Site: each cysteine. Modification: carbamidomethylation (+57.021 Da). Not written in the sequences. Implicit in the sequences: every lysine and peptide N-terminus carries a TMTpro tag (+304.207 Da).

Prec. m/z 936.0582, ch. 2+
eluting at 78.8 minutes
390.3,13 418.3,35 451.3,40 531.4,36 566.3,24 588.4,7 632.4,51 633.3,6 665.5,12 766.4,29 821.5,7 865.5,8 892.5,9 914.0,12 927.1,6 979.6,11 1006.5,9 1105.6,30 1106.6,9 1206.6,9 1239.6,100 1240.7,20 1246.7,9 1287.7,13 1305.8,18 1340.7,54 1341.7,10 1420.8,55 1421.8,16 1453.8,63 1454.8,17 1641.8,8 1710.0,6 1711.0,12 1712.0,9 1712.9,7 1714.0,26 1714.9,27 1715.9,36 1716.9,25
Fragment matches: 451.3 is y1; 566.3 is y2; 665.5 is y3; 766.4 is y4; 865.5 is y5; 979.6 is y6; 1239.6 is y8; 1340.7 is y9; 1453.8 is y10; 418.3 is b1; 531.4 is b2; 632.4 is b3; 892.5 is b5; 1006.5 is b6; 1105.6 is b7; 1206.6 is b8; 1305.8 is b9; 1420.8 is b10; 1287.7 is b9-H2O; 390.3 is a1; 927.1 is parent-H2O++; 633.3 is b3 iso1; 1106.6 is b7 iso1; 1240.7 is y8 iso1; 1341.7 is y9 iso1; 1421.8 is b10 iso1; 1454.8 is y10 iso1
Leading candidate: IITPYNVTVDK
Certainty: 99%
Modifications: only the fixed ones; Chemical formula: C74[13C]14H145N15[15N]4O24; Precursor error: -2.3 ppm; Bonds covered: 9 of 10; Source protein: Adenylosuccinate synthetase (purA, A0A291QCP7); Position in protein: 104-114; Cleavage: one end was not made by the enzyme; Residues whose order the peaks leave open: P4-Y5

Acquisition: Species: Streptomyces formicae. Sample details: material: whole-cell biomass; medium: SFM agar; time: 5 days growth. The sample was digested using trypsin. Fragment spectra were generated by CID and measured on Orbitrap Eclipse. Fragments were measured at unit resolution, so match them within 0.5 m/z.